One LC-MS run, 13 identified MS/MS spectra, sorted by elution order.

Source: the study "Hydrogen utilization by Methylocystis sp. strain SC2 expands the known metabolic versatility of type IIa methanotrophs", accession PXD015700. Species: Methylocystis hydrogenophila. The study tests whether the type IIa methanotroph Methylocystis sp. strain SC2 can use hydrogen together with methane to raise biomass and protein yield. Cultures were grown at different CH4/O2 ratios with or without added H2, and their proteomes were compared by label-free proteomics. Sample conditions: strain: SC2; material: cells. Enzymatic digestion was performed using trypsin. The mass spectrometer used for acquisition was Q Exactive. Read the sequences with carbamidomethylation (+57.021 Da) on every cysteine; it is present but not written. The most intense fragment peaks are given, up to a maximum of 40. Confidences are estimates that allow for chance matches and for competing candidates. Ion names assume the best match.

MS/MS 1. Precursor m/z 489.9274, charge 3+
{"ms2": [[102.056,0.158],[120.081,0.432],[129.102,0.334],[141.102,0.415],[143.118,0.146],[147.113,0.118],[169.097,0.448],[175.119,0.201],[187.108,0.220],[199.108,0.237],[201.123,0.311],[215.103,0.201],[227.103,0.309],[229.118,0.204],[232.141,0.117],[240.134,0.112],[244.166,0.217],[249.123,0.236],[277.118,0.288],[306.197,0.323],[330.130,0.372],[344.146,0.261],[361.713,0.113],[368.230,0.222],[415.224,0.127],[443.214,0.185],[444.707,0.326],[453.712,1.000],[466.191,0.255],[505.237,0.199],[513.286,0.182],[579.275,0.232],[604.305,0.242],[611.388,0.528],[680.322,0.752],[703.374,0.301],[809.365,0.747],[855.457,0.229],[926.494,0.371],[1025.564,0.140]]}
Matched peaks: 147.11 y1, 244.17 y2, 611.39 y6, 306.20 y6^2, 855.46 y8, 926.49 y9, 1025.56 y10, 513.29 y10^2, 215.10 b2, 330.13 b3, 443.21 b4, 129.10 y1-18, 361.71 y7-18^2, 187.11 a2, 240.13 internal PAA, 344.15 internal DDI, 368.23 internal PAAK, 102.06 imm. E
Top hit: VDDIVADEPAAKPK
P(correct): 99%
Elemental formula: C64H106N16O23
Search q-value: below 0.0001

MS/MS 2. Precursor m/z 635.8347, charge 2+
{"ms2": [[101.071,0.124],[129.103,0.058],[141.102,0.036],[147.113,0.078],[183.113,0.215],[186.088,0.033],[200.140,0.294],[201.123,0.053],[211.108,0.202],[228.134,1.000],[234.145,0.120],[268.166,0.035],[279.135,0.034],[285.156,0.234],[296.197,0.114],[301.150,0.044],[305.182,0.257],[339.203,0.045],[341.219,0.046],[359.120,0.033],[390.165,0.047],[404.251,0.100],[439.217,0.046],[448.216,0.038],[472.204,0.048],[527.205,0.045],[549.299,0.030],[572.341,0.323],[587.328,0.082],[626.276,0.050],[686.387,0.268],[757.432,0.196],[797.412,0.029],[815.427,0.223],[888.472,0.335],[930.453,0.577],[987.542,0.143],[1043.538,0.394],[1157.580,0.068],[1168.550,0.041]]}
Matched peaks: 147.11 y1, 234.15 y2, 305.18 y3, 404.25 y4, 572.34 y6, 686.39 y7, 815.43 y8, 930.45 y9, 1043.54 y10, 1157.58 y11, 228.13 b2, 341.22 b3, 129.10 y1-18, 797.41 y8-18, 211.11 b2-17, 439.22 b4-17, 200.14 a2, 268.17 internal PAV, 339.20 internal PAVA, 359.12 internal DEN, 472.20 internal NIDE
Top hit: LNIDENPAVASK
P(correct): 99%
Elemental formula: C54H91N15O20
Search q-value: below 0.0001

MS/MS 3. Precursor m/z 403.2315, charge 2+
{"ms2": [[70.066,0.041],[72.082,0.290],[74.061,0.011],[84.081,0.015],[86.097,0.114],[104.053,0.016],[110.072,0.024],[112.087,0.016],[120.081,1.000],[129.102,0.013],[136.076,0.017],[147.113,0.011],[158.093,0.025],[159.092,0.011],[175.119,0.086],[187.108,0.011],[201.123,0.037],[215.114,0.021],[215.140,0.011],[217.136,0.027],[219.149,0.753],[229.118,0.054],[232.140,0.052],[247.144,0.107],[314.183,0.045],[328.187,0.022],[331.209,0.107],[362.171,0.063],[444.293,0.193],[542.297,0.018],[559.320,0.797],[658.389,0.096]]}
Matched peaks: 175.12 y1, 232.14 y2, 331.21 y3, 444.29 y4, 559.32 y5, 658.39 y6, 247.14 b2, 362.17 b3, 158.09 y1-17, 215.11 y2-17, 314.18 y3-17, 542.30 y5-17, 219.15 a2, 201.12 internal DL-28, 229.12 internal DL, 328.19 internal VDL, 72.08 imm. V, 86.10 imm. L/I, 112.09 imm. R-17, 120.08 imm. F
Top hit: FVDLVGR
P(correct): 99%
Elemental formula: C37H60N10O10
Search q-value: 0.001

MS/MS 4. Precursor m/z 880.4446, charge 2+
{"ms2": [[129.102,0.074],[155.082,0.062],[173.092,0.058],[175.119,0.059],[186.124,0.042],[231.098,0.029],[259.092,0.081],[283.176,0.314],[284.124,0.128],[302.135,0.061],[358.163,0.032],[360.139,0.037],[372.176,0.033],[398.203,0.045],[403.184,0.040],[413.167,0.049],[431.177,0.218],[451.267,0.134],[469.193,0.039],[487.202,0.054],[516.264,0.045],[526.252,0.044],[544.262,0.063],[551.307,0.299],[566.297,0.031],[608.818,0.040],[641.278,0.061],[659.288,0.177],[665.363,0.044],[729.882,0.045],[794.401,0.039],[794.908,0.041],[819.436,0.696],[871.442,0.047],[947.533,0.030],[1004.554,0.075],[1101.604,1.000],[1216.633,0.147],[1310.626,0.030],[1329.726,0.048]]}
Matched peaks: 175.12 y1, 451.27 y3, 566.30 y4, 665.36 y5, 819.44 y7, 947.53 y8, 1004.55 y9, 1101.60 y10, 551.31 y10^2, 1216.63 y11, 608.82 y11^2, 1329.73 y12, 729.88 y13^2, 794.40 y14^2, 173.09 b2, 302.14 b3, 431.18 b4, 544.26 b5, 659.29 b6, 155.08 b2-18, 284.12 b3-18, 413.17 b4-18, 526.25 b5-18, 641.28 b6-18, 403.18 a4, 516.26 a5, 871.44 p-18^2, 186.12 internal GK, 231.10 internal TE, 259.09 internal EE, 283.18 internal PGK, 358.16 internal ELD, 360.14 internal TEE, 372.18 internal EEL, 398.20 internal DPGK, 487.20 internal EELD, 794.91 y14^2+i
Top hit: ATEELDPGKPGVDIYR
P(correct): 99%
Elemental formula: C77H122N20O27
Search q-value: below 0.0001

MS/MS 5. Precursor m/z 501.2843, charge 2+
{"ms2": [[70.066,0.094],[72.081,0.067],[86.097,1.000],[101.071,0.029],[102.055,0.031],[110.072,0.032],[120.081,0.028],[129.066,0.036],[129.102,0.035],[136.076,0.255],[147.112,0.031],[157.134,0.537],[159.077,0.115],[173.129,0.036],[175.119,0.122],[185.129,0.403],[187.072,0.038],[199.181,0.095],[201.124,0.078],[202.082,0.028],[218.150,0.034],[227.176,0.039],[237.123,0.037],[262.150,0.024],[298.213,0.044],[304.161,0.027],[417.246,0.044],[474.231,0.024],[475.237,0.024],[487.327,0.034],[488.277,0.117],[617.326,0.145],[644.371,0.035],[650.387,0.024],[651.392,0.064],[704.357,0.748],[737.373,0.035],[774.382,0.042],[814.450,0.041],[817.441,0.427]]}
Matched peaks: 175.12 y1, 304.16 y2, 417.25 y3, 617.33 y5, 704.36 y6, 817.44 y7, 185.13 b2, 298.21 b3, 157.13 a2, 173.13 internal IS-28, 199.18 internal LI-28, 201.12 internal IS, 227.18 internal LI, 86.10 imm. L/I, 102.06 imm. E
Top hit: ALISEAIER
P(correct): 99%
Elemental formula: C43H76N12O15
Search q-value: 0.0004

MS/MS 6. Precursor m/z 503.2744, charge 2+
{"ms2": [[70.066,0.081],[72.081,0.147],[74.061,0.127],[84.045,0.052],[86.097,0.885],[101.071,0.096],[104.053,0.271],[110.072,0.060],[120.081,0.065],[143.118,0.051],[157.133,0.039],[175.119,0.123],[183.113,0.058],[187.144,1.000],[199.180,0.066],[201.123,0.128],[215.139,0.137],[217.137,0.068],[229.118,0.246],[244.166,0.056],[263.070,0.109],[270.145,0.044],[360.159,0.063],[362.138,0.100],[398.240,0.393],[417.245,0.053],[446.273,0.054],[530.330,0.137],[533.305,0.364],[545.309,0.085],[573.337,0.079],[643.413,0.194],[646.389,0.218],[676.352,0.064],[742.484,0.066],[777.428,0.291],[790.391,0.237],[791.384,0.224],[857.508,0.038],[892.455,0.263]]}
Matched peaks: 175.12 y1, 446.27 y4, 533.31 y5, 646.39 y6, 777.43 y7, 892.46 y8, 229.12 b2, 360.16 b3, 201.12 a2, 74.06 imm. T, 86.10 imm. L/I, 104.05 imm. M
Top hit: IDMLSTGIR
P(correct): 99%
Elemental formula: C42H76N12O14S
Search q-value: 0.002
Probably mixed in: M[+15.9949]DVILLER, 2+, precursor 502.78. Ions: 263.07 b2, 362.14 b3, 417.25 y3, 530.33 y4, 643.41 y5, 742.48 y6, 857.51 y7

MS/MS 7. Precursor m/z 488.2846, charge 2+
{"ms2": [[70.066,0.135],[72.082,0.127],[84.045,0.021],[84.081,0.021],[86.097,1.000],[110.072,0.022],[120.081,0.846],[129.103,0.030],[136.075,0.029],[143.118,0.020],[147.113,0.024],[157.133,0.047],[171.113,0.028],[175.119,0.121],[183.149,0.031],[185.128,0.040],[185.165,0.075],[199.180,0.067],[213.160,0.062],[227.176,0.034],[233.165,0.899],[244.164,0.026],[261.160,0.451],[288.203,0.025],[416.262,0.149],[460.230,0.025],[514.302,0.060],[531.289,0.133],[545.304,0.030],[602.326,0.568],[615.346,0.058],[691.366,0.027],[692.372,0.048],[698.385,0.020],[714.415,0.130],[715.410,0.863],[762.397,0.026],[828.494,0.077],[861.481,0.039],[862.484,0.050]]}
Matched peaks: 175.12 y1, 288.20 y2, 416.26 y3, 531.29 y4, 602.33 y5, 715.41 y6, 828.49 y7, 261.16 b2, 698.39 y6-17, 233.17 a2, 157.13 internal IA-28, 185.13 internal IA, 199.18 internal LI-28, 227.18 internal LI, 84.05 imm. Q-17, 86.10 imm. L/I, 120.08 imm. F
Top hit: FLIADQLR
P(correct): 99%
Elemental formula: C45H74N12O12
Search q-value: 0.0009

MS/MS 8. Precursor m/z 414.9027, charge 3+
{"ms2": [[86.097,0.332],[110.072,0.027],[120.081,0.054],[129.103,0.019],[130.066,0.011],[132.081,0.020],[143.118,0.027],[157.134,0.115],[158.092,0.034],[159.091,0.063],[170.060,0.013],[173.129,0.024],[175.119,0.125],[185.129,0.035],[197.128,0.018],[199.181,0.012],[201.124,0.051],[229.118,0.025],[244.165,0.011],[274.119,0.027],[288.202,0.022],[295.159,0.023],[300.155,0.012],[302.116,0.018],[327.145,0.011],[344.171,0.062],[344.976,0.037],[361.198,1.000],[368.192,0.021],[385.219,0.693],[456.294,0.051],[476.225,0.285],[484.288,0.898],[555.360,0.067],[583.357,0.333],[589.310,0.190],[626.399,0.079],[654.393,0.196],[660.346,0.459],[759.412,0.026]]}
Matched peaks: 175.12 y1, 361.20 y2, 476.23 y3, 589.31 y4, 295.16 y4^2, 660.35 y5, 759.41 y6, 385.22 b3, 484.29 b4, 583.36 b5, 654.39 b6, 158.09 y1-17, 344.17 y2-17, 368.19 b3-17, 456.29 a4, 555.36 a5, 626.40 a6, 157.13 internal AL-28, 185.13 internal AL, 201.12 internal LD-28, 229.12 internal LD, 274.12 internal DW-28, 300.16 internal ALD, 302.12 internal DW, 86.10 imm. L/I, 159.09 imm. W
Top hit: RLDVVALDWR
P(correct): 99%
Elemental formula: C56H91N17O15
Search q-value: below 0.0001

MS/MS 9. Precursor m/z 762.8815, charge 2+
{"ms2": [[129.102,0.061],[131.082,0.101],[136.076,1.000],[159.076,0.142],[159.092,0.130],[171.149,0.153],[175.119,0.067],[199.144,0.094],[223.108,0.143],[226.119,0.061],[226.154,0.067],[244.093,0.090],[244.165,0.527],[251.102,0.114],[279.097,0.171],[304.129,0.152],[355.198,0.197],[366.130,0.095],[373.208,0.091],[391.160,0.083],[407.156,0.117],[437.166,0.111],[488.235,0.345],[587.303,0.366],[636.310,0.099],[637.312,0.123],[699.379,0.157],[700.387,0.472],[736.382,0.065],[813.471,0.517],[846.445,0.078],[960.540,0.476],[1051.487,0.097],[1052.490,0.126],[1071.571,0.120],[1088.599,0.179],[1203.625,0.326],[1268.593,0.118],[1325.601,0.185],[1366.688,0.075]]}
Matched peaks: 244.17 y2, 373.21 y3, 488.24 y4, 587.30 y5, 700.39 y6, 813.47 y7, 960.54 y8, 1088.60 y9, 1203.63 y10, 1366.69 y11, 159.08 b2, 437.17 b4, 129.10 y1-18, 226.15 y2-18, 355.20 y3-18, 1071.57 y9-17, 304.13 b3-18, 131.08 a2, 223.11 internal SY-28, 244.09 internal DQ, 251.10 internal SY, 279.10 internal YD, 366.13 internal SYD, 391.16 internal DQF, 407.16 internal YDQ, 136.08 imm. Y
Top hit: ASYDQFLLVDEPK
P(correct): 99%
Elemental formula: C70H105N15O23
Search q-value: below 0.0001

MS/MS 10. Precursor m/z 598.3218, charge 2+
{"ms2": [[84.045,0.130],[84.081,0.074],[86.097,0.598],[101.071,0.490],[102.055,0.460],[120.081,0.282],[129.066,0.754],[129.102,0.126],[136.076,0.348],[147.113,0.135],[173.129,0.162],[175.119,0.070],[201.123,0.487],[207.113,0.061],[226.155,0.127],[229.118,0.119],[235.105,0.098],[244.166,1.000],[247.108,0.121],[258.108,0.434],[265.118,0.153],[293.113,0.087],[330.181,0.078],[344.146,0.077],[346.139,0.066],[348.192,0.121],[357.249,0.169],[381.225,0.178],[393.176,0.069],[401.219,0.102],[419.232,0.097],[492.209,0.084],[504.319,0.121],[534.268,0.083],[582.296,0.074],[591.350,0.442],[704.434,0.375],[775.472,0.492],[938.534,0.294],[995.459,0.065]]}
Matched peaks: 147.11 y1, 244.17 y2, 357.25 y3, 504.32 y4, 591.35 y5, 704.43 y6, 775.47 y7, 938.53 y8, 129.07 b2, 258.11 b3, 492.21 b5, 129.10 y1-18, 226.16 y2-18, 101.07 a2, 173.13 internal IS-28, 201.12 internal IS, 265.12 internal EY-28, 293.11 internal EY, 348.19 internal YAI, 419.23 internal AISF, 84.05 imm. E-18, 84.08 imm. K-17, 86.10 imm. L/I, 102.06 imm. E, 120.08 imm. F, 136.08 imm. Y
Top hit: GAEYAISFLPK
P(correct): 99%
Elemental formula: C57H86N12O16
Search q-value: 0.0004

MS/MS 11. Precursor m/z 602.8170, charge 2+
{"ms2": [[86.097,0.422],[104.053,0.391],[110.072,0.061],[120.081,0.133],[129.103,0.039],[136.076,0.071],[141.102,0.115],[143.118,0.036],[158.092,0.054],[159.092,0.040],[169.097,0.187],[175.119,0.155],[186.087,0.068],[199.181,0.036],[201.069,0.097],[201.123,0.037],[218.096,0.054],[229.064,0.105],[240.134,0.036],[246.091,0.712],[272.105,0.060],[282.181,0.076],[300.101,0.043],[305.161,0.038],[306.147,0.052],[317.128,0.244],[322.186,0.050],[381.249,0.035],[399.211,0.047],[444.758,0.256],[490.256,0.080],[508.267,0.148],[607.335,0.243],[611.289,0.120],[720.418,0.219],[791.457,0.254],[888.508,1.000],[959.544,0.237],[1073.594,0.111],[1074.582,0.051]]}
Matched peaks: 175.12 y1, 322.19 y2, 508.27 y3, 607.34 y4, 720.42 y5, 791.46 y6, 888.51 y7, 444.76 y7^2, 959.54 y8, 1073.59 y9, 246.09 b2, 317.13 b3, 158.09 y1-17, 305.16 y2-17, 490.26 y3-18, 229.06 b2-17, 300.10 b3-17, 218.10 a2, 141.10 internal AP-28, 169.10 internal AP, 186.09 internal NA, 240.13 internal APA, 282.18 internal PAI, 381.25 internal PAIV, 86.10 imm. L/I, 104.05 imm. M, 120.08 imm. F, 159.09 imm. W
Top hit: MNAPAIVWFR
P(correct): 99%
Elemental formula: C57H85N15O12S
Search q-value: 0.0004

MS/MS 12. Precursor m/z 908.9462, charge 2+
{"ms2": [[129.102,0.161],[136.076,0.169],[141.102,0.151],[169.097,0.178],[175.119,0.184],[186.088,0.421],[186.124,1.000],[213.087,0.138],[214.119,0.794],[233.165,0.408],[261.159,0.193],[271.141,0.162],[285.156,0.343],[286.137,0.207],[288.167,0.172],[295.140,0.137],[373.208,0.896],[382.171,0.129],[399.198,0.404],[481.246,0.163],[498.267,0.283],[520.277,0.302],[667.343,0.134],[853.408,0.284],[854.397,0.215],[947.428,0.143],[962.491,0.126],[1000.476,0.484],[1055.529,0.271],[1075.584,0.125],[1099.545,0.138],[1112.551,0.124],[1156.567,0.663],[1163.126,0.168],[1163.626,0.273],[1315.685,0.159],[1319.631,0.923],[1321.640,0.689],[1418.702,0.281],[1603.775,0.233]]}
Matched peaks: 373.21 y3, 520.28 y4, 667.34 y5, 853.41 y7, 1000.48 y8, 1099.55 y9, 1156.57 y10, 1319.63 y11, 1418.70 y12, 1603.78 y14, 214.12 b2, 271.14 b3, 399.20 b4, 498.27 b5, 129.10 y1-18, 382.17 b4-17, 186.12 a2, 186.09 internal GQ, 285.16 internal VGQ, 136.08 imm. Y
Top hit: NVGQVYGVFGEFFPEK
P(correct): 99%
Elemental formula: C87H121N19O24
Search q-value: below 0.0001

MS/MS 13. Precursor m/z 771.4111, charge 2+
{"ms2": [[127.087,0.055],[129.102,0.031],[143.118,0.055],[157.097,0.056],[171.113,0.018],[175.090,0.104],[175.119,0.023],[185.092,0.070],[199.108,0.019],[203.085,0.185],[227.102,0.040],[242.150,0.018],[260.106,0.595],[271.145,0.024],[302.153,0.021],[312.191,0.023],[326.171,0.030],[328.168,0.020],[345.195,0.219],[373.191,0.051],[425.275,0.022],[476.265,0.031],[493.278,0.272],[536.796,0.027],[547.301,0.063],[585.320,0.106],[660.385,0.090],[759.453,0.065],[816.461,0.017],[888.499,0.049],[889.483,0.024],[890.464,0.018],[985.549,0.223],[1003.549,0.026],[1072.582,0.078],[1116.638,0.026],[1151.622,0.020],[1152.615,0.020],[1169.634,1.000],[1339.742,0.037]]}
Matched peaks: 175.12 y1, 476.27 y4, 547.30 y5, 660.39 y6, 759.45 y7, 888.50 y8, 985.55 y9, 493.28 y9^2, 1072.58 y10, 536.80 y10^2, 1169.63 y11, 585.32 y11^2, 1339.74 y13, 203.09 b2, 260.11 b3, 373.19 b4, 1151.62 y11-18, 1152.62 y11-17, 175.09 a2, 345.20 a4, 143.12 internal GL-28, 157.10 internal PS-28, 171.11 internal GL, 185.09 internal PS, 199.11 internal PE-28, 227.10 internal PE, 302.15 internal MGL, 326.17 internal PEV
Top hit: AMGLPSPEVLAAMVR
P(correct): 99%
Elemental formula: C67H116N18O19S2
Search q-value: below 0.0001